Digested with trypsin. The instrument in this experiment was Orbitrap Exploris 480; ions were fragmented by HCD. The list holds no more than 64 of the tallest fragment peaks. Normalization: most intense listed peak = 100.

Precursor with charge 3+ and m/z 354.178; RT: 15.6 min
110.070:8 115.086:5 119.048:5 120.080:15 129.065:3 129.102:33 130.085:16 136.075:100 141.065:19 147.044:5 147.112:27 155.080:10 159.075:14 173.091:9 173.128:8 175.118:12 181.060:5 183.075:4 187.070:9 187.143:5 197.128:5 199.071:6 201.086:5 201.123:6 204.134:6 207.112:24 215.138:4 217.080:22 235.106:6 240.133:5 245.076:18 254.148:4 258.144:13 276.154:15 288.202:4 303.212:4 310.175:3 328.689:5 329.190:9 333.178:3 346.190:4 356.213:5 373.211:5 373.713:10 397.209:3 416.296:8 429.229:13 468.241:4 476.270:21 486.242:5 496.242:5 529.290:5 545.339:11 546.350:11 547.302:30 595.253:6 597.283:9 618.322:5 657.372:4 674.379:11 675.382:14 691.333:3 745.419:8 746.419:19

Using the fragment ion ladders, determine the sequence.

At charge 3+, a precursor m/z of 354.178 gives a neutral mass of 1059.512 Da.

y series (read from the C-terminus; start 19.018, water plus a proton):
y1 147.112: +128.094 = K
y2 303.212: +156.100 = R
y3 416.296: +113.084 = L/I
y4 545.339: +129.043 = E
y5 674.379: +129.040 = E
y6 745.419: +71.040 = A
Gap between the last y ion and the whole peptide (MH+): 315.10 = residues left unassigned

Combined: {315.10}AEELRK. These steps give only the mass of each gap. Any L could be I.

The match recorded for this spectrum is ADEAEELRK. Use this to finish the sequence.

315.10 = ADE (calculated 315.107)
Its calculated mass is 1059.520 Da, and the precursor gives 1059.512.

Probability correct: 99%
Identified fragments:
147.112	y1
303.212	y2
416.296	y3
545.339	y4
674.379	y5
745.419	y6
373.211	y6++
187.070	b2
129.102	y1-H2O
130.085	y1-NH3
328.689	y5-H2O++
486.242	y8-H2O++
159.075	a2